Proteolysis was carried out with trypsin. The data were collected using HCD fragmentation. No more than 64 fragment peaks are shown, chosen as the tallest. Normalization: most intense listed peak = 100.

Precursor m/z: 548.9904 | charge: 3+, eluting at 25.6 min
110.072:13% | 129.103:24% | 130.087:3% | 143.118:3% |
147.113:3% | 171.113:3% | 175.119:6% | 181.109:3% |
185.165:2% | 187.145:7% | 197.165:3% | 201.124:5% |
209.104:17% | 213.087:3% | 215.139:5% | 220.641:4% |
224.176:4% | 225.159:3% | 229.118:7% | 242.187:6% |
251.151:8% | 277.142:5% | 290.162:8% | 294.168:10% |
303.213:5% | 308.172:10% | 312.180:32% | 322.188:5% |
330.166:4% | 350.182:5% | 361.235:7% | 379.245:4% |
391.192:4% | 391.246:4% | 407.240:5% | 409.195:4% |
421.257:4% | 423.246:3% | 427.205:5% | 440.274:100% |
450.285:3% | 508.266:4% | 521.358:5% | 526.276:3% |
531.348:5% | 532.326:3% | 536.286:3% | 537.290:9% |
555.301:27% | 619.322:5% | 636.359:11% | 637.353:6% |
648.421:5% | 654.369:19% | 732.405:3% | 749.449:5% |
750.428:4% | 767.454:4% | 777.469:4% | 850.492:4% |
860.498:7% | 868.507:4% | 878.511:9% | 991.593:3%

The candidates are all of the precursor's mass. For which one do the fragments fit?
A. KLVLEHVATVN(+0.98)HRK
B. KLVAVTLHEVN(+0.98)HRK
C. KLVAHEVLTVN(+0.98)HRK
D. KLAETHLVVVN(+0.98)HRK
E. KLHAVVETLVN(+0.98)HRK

E, i.e. KLHAVVETLVN(+0.98)HRK. The b and y ions that match come to 8 for A, 8 for B, 10 for C, 8 for D and 15 for E.

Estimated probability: 99%
Ion assignments: H immonium at 110.072, y1-H2O at 129.103, y1-NH3 at 130.087, internal AV-CO at 143.118, y1 at 147.113, internal AV at 171.113, internal HA-CO at 181.109, internal TL-CO at 187.145, internal VE-CO at 201.124, internal HA at 209.104, internal TL at 215.139, y3(2+) at 220.641, b2-H2O at 224.176, b2-NH3 at 225.159, internal VE at 229.118, b2 at 242.187, internal LH at 251.151, internal HR at 294.168, y2 at 303.213, internal HAV at 308.172, internal LHA at 322.188, internal VET at 330.166, b3-H2O at 361.235, b3 at 379.245, internal HAVV at 407.240, internal N(+0.98)HR at 409.195, internal LHAV at 421.257, y3-NH3 at 423.246, y3 at 440.274, b4 at 450.285, internal VN(+0.98)HR at 508.266, b5-NH3 at 532.326, y4-H2O at 537.290, y4 at 555.301, b6 at 648.421, y5 at 654.369, y6-NH3 at 750.428, y6 at 767.454, b7 at 777.469, y7-H2O at 850.492, b8-H2O at 860.498, y7 at 868.507, b8 at 878.511, b9 at 991.593